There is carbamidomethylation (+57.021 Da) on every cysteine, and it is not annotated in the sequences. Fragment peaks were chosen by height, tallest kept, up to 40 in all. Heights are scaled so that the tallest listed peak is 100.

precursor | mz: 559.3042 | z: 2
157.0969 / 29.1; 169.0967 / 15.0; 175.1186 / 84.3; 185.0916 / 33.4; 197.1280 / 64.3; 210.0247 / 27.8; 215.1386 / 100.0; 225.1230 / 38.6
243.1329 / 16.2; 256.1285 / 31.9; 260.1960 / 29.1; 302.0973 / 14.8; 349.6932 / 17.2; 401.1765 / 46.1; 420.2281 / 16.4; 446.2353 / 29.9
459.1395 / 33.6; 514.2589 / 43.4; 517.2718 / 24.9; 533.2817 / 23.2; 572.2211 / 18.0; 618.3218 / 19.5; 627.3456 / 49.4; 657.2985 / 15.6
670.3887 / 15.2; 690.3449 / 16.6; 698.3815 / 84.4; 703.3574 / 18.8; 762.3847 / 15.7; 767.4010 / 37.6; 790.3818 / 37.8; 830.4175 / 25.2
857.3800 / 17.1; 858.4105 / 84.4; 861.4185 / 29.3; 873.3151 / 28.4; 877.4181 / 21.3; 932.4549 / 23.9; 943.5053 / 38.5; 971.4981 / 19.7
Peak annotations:
mz,ion
260.1960,y(2)
349.6932,b(6)++
401.1765,b(3)
420.2281,y(3)
514.2589,b(4)
627.3456,b(5)
670.3887,a(6)
698.3815,b(6)
830.4175,a(7)
858.4105,b(7)
943.5053,a(8)
971.4981,b(8)
Best hit: REDIIACIK, probability 0.99
PTMs: only the fixed ones; Precursor error: -2.0 ppm; Bond coverage: 6 of 8; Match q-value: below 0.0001; Protein: DNA-directed RNA polymerase subunit beta (rpoB, Q5LMQ5); Location: 442-450; Protein's organism: Ruegeria pomeroyi

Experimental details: Species listed for the study: Alteromonas macleodii and Ruegeria pomeroyi DSS-3. The peptides come from proteins digested with trypsin. Acquisition was done on Orbitrap Fusion.